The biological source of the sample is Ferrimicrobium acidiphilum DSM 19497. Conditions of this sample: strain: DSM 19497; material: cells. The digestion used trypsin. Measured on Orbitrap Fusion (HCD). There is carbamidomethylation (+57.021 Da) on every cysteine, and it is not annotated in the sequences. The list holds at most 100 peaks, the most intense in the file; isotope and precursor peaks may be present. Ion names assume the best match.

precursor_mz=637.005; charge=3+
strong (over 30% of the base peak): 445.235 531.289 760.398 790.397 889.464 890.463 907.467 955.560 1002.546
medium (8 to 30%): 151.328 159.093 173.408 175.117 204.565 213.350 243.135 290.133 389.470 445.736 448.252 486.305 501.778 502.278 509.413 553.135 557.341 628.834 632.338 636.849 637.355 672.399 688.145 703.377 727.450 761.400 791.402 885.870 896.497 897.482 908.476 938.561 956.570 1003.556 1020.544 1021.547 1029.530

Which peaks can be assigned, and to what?
175.12  y1
531.29  y5
632.34  y6
703.38  y7
760.40  y8
907.47  y9
1020.54  y10
790.40  b6
889.46  b7
445.24  b7++
1002.55  b8
501.78  b8++
243.14  int(EI)
445.74  b7++ isotope
502.28  b8++ isotope
761.40  y8 isotope
791.40  b6 isotope
890.46  b7 isotope
908.48  y9 isotope
1003.56  b8 isotope
1021.55  y10 isotope

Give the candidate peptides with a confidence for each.
M(+15.99)REIPFVLFGATGDLAR
Match confidence: 99%

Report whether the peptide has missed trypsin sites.
The count is 1, after R2.